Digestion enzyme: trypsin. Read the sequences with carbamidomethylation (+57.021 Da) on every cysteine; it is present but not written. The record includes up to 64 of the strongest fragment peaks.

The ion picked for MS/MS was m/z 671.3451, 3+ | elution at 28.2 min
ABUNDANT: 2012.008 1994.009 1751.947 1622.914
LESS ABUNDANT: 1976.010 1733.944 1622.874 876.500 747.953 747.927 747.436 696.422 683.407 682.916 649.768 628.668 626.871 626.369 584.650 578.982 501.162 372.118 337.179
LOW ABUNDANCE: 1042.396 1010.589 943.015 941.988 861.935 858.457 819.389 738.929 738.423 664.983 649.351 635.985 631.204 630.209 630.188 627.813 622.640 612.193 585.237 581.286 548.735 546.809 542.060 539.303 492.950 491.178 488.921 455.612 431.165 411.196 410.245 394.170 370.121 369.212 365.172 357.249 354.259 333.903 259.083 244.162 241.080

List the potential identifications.
#1 EMEEELGAGNKKPEILPK (confidence 0.99)

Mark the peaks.
244.162 y2, 357.249 y3, 696.422 y6, 626.369 y12++, 682.916 y13++, 747.436 y14++, 1622.914 y15, 1751.947 y16, 584.650 y16+++, 941.988 y17++, 738.423 y14-H2O++, 738.929 y14-NH3++, 1733.944 y16-H2O, 372.118 b3-H2O, 501.162 b4-H2O, 630.209 b5-H2O, 1042.396 b10-H2O, 819.389 b15-H2O++, 626.871 y12++ M+1